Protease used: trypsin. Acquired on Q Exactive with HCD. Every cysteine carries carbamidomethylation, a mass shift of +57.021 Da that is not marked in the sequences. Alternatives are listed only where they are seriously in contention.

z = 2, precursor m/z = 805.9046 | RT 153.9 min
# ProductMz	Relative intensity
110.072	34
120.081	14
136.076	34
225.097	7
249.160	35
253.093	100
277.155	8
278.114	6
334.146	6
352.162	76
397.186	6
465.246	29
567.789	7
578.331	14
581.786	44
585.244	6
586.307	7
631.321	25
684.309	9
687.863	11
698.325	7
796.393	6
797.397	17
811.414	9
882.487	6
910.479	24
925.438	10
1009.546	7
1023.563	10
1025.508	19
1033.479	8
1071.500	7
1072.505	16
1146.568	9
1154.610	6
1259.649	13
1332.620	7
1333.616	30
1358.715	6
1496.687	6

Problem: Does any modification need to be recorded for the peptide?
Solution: The answer is no.

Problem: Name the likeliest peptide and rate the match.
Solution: {"DHVLLFNDAHVLMS": "99%"}

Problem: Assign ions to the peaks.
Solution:
ion	m/z
imm. H	110.072
imm. F	120.081
a2	225.097
b2	253.093
b3	352.162
b4	465.246
b5	578.331
b10^2+	581.786
y5	586.307
b11^2+	631.321
b12^2+	687.863
precursor-NH3^2+	797.397
b9	1025.508
y9	1033.479
y10	1146.568
y11	1259.649
y12	1358.715

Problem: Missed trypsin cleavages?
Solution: None present.

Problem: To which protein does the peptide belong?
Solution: Tetratricopeptide repeat protein 38 (TTC38L, A0A8V1A0G9, Gallus gallus), residues 323 to 336; it is shared, with other genes numbering 1.

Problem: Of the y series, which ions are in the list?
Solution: y5, y9, y10, y11 and y12.

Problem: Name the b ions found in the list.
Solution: b2, b3, b4, b5, b9, b10, b11 and b12.